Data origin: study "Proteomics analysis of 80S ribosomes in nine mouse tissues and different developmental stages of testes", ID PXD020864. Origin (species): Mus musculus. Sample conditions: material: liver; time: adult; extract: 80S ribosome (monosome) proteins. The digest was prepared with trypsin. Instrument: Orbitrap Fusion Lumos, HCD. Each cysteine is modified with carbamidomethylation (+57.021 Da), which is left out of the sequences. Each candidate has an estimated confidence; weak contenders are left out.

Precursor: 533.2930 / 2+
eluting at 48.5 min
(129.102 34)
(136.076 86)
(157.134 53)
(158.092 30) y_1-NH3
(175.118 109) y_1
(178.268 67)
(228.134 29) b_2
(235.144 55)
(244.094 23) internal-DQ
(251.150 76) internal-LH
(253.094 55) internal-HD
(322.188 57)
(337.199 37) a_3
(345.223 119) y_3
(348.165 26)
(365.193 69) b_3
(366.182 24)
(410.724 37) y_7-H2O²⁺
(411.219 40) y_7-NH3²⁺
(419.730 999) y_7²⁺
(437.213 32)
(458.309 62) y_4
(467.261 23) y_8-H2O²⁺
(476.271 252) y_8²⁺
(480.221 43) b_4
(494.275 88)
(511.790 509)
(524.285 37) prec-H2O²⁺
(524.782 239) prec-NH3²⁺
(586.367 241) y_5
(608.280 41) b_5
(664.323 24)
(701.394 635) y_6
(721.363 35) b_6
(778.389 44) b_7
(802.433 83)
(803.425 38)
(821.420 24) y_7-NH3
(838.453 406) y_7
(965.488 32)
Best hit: [+43.0058]-ALHDQLGLR (80%)
Observed mass: 1064.571 Da